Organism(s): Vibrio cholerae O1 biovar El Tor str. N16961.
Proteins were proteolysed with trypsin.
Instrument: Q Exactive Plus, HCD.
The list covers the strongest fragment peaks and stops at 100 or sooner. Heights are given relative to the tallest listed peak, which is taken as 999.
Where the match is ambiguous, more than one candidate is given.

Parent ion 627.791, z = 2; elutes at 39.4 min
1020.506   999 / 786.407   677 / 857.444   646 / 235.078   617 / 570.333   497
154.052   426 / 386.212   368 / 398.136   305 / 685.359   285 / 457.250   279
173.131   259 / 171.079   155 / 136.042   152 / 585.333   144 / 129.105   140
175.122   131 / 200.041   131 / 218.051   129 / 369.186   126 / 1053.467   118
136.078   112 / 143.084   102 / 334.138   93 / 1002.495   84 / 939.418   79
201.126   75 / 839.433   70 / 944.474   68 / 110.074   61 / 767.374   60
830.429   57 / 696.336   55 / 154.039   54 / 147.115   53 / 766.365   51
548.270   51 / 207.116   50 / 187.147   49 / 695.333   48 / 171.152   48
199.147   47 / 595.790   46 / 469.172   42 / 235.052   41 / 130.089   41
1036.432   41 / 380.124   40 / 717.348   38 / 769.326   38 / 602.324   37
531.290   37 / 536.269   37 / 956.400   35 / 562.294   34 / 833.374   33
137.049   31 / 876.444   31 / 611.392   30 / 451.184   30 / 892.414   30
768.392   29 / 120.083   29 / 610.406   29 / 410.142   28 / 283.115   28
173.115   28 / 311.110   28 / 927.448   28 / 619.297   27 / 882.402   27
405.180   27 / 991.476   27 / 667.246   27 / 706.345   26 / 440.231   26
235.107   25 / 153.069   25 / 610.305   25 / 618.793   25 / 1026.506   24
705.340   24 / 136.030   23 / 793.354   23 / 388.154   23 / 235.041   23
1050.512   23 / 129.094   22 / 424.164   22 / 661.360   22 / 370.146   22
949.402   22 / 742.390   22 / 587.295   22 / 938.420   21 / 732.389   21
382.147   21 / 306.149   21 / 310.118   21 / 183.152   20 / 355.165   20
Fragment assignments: 235.107 is int YA; 334.138 is b3-CH4SO; 369.186 is y3-NH3; 370.146 is a3; 380.124 is b3-H2O; 386.212 is y3; 398.136 is b3; 457.250 is y4; 469.172 is b4; 570.333 is y5; 595.790 is p-CH4SO^2; 685.359 is y6; 768.392 is y7-H2O; 786.407 is y7; 839.433 is y8-H2O; 857.444 is y8; 1002.495 is y9-H2O; 1020.506 is y9
Potential peptides:
* SM[Oxidation]YATDLAPNR | very high, 99%
Modified residues: oxidation on M2
Calculated mass: 1253.5710 Da
Explained intensity: 48%
Species: Vibrio cholerae
Measured neutral mass: 1253.567 Da